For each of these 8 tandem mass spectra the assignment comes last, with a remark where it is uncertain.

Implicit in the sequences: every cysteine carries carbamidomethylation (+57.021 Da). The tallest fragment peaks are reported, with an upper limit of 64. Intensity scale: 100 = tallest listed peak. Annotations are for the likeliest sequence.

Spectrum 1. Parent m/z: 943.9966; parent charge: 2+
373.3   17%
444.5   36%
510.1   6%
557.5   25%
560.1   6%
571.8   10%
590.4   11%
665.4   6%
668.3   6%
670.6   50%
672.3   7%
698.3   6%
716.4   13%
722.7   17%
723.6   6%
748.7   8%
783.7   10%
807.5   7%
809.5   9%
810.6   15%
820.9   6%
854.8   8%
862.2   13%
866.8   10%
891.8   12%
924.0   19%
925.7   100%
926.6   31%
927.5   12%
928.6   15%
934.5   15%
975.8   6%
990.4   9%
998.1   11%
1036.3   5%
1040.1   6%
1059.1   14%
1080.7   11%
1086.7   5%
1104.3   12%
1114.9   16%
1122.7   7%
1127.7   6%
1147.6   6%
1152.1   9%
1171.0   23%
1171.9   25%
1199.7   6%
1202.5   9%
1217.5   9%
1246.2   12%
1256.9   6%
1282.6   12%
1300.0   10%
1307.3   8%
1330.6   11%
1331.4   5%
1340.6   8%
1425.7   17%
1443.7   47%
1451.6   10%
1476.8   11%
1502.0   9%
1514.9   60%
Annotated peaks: {"373.3": "y3+ +PTR", "444.5": "y4+ +A", "557.5": "y5+ +L", "670.6": "y6+ +I", "783.7": "y7+ +I", "854.8": "y8+ +A", "1114.9": "y10+ +PY", "1171.9": "y11+ +G", "1300.0": "y12+ +Q", "1502.0": "y14+ +SD", "716.4": "b6+", "1217.5": "b11+", "1330.6": "b12+ +I", "1443.7": "b13+ +L", "1514.9": "b14+ +A", "698.3": "b6-H2O+", "1086.7": "b10-H2O+", "1199.7": "b11-H2O+", "1425.7": "b13-H2O+"}
Best candidate: IE[+14.0157]ESDQGPYAIILAPTR, probability 40% / IEE[+14.0157]SDQGPYAIILAPTR, probability 40% / IEESD[+14.0157]QGPYAIILAPTR, probability 5%

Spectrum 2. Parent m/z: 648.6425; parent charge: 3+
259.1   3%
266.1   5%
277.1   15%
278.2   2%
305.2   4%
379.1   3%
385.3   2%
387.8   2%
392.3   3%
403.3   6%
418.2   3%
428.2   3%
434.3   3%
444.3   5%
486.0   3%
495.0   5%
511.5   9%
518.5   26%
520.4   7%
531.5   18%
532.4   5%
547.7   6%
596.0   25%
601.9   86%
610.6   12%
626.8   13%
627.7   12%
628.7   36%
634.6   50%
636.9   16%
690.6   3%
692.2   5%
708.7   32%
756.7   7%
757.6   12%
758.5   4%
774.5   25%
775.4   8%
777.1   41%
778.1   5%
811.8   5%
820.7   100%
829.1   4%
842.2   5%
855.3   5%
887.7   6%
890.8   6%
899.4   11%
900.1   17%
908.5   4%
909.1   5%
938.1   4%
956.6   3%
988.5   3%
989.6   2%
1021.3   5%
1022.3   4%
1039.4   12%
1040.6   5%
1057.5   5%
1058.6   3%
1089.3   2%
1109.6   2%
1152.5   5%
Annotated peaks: {"418.2": "y3+ +RDK", "531.5": "y4+ +L", "774.5": "y6+ +QD", "444.3": "y7++ +I", "988.5": "y8+ +T", "495.0": "y8++", "626.8": "y10++ +YT", "708.7": "y11++ +Y", "777.1": "y12++ +H", "518.5": "y12+++", "820.7": "y13++ +S", "601.9": "y14+++ +Y", "305.2": "b2+ +[+26.0157]-DY", "392.3": "b3+ +S", "692.2": "b5+ +HY", "855.3": "b6+ +Y", "1057.5": "b8+ +TT", "899.4": "b14++", "1039.4": "b8-H2O+", "1152.5": "b9-H2O+", "277.1": "a2+", "596.0": "y14-H2O+++ or y14-NH3+++", "532.4": "y4+ 13C", "775.4": "y6+ 13C", "989.6": "y8+ 13C", "1058.6": "b8+ 13C"}
Best candidate: [+26.0157]-DYSHYYTTIQDLRDK, probability 85%
Share of listed intensity explained: 62%
Cleavages seen: 12 of 14
Stretches of unproven order: Q10-D11, R13-D14

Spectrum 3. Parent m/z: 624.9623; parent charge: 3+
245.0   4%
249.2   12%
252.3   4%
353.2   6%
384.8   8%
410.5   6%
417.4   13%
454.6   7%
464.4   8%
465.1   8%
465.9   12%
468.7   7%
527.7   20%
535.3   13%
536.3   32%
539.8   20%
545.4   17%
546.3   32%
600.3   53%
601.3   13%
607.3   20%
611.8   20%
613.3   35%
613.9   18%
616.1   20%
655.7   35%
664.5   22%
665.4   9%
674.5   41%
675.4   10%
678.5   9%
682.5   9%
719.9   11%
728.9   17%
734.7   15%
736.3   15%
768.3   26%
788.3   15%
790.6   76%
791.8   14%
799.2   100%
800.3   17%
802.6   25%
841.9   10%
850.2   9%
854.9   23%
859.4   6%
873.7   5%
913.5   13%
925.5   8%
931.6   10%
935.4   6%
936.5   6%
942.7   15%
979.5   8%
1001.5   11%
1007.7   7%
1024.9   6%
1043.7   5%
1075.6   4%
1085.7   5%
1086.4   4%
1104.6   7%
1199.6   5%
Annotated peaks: {"417.4": "y3+ +E[+14.0157]VR", "546.3": "y4+ +E", "674.5": "y5+ +Q", "802.6": "y6+ +Q", "931.6": "y7+ +E", "678.5": "y11++", "799.2": "y13++ +LQ", "942.7": "b8+", "536.3": "b9++ +E", "1199.6": "b10+ +Q", "600.3": "b10++", "664.5": "b11++ +Q", "728.9": "b12++ +E", "850.2": "b14++ +E[+14.0157]V", "719.9": "b12-H2O++", "249.2": "a2+", "655.7": "b5+ or b11-H2O++", "675.4": "y5+ 13C"}
Best candidate: FELQHGTEEQQEE[+14.0157]VR, probability 85% / FELQHGTEEQQE[+14.0157]EVR, probability 5%
Share of listed intensity explained: 43%
Cleavages seen: 8 of 14
Stretches of unproven order: F1-E2, L3-Q4, H5-E8, E13-V14

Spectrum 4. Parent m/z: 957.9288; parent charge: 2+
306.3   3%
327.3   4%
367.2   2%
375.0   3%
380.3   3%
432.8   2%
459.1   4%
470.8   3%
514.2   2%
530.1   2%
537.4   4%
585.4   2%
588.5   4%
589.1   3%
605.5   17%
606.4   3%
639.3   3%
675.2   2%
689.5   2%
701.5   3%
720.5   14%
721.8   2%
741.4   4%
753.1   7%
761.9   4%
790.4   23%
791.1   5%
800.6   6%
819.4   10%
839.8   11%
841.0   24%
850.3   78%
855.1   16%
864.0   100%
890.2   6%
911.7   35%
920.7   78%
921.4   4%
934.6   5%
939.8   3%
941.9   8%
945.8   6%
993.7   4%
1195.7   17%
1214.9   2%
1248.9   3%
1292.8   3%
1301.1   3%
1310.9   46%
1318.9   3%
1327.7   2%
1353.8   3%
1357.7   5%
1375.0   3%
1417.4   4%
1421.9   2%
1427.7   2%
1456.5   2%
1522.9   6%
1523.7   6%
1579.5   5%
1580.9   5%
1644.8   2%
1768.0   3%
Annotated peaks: {"605.5": "y6+", "720.5": "y7+ +D", "689.5": "b6+", "1195.7": "b10+", "1310.9": "b11+ +D", "1522.9": "b13+ +PD", "790.4": "b14++ +G", "864.0": "b15++ +F", "920.7": "b16++ +L", "588.5": "y6-NH3+", "819.4": "b7-NH3+", "1292.8": "b11-H2O+", "855.1": "b15-H2O++", "911.7": "b16-H2O++", "606.4": "y6+ 13C", "1523.7": "b13+ 13C"}
Best candidate: [+26.0157]-VLQQGHFEDDDPDGFLG, probability 80%

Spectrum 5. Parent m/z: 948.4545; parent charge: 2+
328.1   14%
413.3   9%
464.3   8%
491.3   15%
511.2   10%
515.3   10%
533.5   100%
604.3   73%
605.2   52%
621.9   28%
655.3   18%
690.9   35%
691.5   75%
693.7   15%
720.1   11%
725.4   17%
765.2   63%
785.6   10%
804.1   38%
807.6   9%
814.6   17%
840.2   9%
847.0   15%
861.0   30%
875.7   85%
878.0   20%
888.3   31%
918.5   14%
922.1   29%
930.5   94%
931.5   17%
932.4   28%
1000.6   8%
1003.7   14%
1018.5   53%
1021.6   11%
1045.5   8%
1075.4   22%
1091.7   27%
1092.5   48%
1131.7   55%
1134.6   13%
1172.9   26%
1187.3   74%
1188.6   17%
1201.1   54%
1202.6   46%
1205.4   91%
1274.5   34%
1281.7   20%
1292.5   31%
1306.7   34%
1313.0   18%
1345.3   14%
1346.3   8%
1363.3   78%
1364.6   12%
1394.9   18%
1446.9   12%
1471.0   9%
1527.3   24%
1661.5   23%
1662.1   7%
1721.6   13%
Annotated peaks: {"533.5": "y5+", "604.3": "y6+ +A", "691.5": "y7+ +S", "875.7": "y9+ +AL", "1018.5": "y10+ +E[+14.0157]", "1131.7": "y11+ +L", "1202.6": "y12+ +A", "840.2": "y16++", "765.2": "b7+", "1021.6": "b9+ +LE[+14.0157]", "1092.5": "b10+ +A", "1205.4": "b11+ +L", "1292.5": "b12+ +S", "1721.6": "b17+", "515.3": "y5-H2O+", "1075.4": "b10-NH3+", "1274.5": "b12-H2O+"}
Best candidate: DTM[+15.9949]SDQALE[+14.0157]ALSASLGTR, probability 90%
Share of listed intensity explained: 43%
Cleavages seen: 10 of 17
Stretches of unproven order: D1-T2, M3-Q6, S14-T17

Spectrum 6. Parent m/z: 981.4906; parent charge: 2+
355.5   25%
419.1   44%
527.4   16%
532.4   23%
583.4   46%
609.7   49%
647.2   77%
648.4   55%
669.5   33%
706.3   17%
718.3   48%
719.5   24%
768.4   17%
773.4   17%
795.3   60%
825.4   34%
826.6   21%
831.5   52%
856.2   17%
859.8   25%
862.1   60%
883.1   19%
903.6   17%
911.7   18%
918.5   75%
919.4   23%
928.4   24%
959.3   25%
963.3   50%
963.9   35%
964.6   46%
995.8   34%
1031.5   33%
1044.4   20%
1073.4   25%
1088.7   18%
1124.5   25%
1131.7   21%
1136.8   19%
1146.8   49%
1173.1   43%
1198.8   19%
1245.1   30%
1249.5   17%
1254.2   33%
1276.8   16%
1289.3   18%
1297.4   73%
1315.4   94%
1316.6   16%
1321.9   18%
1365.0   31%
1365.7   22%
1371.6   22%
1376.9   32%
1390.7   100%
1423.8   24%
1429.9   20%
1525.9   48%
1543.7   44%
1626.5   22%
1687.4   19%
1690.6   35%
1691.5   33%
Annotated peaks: {"419.1": "y3+ +M[+15.9949]PR", "532.4": "y4+ +L", "647.2": "y5+ +D", "718.3": "y6+ +A", "831.5": "y7+ +L", "918.5": "y8+ +S", "1031.5": "y9+ +L", "1146.8": "y10+ +D", "1390.7": "y12+ +TE[+14.0157]", "1044.4": "b9+", "1131.7": "b10+ +S", "1543.7": "b14+", "1690.6": "b15+ +M[+15.9949]", "919.4": "y8+ 13C", "1691.5": "b15+ 13C"}
Best candidate: IEESITE[+14.0157]DLSLADLM[+15.9949]PR, probability 75% / IE[+14.0157]ESITEDLSLADLM[+15.9949]PR, probability 5% / IEE[+14.0157]SITEDLSLADLM[+15.9949]PR, probability 5%

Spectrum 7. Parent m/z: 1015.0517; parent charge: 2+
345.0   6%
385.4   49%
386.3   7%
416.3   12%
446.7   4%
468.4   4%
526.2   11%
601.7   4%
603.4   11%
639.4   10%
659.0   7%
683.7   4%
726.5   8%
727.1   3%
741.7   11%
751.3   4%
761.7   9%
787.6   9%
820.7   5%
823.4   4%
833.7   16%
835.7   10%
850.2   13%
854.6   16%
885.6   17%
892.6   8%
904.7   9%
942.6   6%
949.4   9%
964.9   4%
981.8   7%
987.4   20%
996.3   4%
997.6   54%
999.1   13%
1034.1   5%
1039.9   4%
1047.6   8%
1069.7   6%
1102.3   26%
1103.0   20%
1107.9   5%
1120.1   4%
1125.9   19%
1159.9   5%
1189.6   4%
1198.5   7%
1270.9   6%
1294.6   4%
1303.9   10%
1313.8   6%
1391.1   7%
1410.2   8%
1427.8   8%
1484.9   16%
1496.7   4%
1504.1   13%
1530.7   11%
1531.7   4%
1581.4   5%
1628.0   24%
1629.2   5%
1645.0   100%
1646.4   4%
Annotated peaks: {"385.4": "y3+ +PIR", "741.7": "y6+ +ENI", "904.7": "y7+ +Y", "1047.6": "y8+ +E[+14.0157]", "1303.9": "y11+ +NAA", "1391.1": "y12+ +S", "1504.1": "y13+ +I", "639.4": "b6+", "726.5": "b7+ +S", "1125.9": "b11+", "1645.0": "b15+", "1107.9": "b11-H2O+", "1270.9": "b12-H2O+", "1628.0": "b15-NH3+", "386.3": "y3+ 13C"}
Best candidate: GLIEIISNAAE[+14.0157]YENIPIR, probability 90%
Share of listed intensity explained: 39%
Cleavages seen: 7 of 17
Stretches of unproven order: G1-I5, N8-A10, E13-I15, P16-R18

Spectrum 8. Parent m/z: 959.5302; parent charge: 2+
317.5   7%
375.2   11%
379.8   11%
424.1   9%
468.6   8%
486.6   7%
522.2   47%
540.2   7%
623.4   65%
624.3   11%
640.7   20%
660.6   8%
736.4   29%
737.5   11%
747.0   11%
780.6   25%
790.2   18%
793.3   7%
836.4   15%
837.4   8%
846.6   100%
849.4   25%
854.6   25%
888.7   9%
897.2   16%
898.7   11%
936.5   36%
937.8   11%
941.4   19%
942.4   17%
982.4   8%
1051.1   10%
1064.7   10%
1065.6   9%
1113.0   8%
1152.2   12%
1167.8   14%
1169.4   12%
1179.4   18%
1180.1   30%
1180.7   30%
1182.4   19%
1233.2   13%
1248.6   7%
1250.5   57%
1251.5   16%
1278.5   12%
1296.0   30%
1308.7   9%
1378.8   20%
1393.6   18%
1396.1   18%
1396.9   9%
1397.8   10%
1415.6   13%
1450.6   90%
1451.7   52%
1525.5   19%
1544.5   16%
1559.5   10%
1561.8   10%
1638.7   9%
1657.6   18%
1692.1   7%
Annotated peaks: {"375.2": "y3+ +IDK", "522.2": "y4+ +F", "623.4": "y5+ +T", "736.4": "y6+ +L", "849.4": "y7+ +L", "936.5": "y8+ +S", "1064.7": "y9+ +Q", "1179.4": "y10+ +D", "1250.5": "y11+ +A", "1393.6": "y12+ +E[+14.0157]", "1450.6": "y13+ +G", "790.2": "y14++ +Q", "1692.1": "y15+ +L", "846.6": "y15++", "854.6": "b8+", "982.4": "b9+ +Q", "1182.4": "b11+ +SL", "1396.9": "b13+ +LT", "836.4": "b8-H2O+", "1278.5": "b12-NH3+", "1378.8": "b13-H2O+", "1638.7": "b15-H2O+", "624.3": "y5+ 13C", "737.5": "y6+ 13C", "1251.5": "y11+ 13C", "1451.7": "y13+ 13C"}
Best candidate: LLLQGE[+14.0157]ADQSLLTFIDK, probability 90%
Share of listed intensity explained: 59%
Cleavages seen: 13 of 16
Stretches of unproven order: I15-K17

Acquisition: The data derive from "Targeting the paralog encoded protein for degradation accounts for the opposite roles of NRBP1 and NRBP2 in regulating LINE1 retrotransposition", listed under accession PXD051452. The sample was taken from Homo sapiens. The proteins were cleaved with trypsin. Fragment tolerance: 0.5 m/z.